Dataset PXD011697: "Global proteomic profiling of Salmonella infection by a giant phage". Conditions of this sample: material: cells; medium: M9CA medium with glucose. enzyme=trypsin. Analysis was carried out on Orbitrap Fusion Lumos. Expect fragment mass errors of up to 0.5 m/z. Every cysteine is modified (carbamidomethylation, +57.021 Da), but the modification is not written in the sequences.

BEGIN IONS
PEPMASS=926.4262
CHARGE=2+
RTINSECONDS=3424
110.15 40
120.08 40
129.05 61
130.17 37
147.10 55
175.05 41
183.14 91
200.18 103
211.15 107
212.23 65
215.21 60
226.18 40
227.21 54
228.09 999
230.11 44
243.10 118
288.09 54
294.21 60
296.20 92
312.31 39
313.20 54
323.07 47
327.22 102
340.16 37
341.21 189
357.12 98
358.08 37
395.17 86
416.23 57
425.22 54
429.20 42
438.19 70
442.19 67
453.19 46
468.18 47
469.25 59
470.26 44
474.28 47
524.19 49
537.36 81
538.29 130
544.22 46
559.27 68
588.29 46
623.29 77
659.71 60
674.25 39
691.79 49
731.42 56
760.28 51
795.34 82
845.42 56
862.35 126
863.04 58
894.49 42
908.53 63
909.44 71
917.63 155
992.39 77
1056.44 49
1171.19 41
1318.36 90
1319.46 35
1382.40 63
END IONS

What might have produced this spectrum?
1. LNIEPNDFNGDVETM(ox)K (near certain)

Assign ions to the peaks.
y1 (147.10), y2 (294.21), y3 (395.17), y4 (524.19), y5 (623.29), y7 (795.34), y8 (909.44), y9 (1056.44), y12²⁺ (691.79), b2 (228.09), b3 (341.21), b4 (470.26), y1-H2O (129.05), b2-NH3 (211.15), b4-NH3 (453.19), a2 (200.18), a3 (313.20), a4 (442.19), p-H2O²⁺ (917.63), Imm-F (120.08)

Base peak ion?
Identity of m/z 228.09: b2 - the first 2 residues (LN), charge 1+.

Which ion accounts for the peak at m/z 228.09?
The peak at m/z 228.09 is b2: the first 2 residues (LN), charge 1+.

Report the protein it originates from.
Uncharacterized protein (SPN3US_0029, G5DEC2), residues 27 to 42.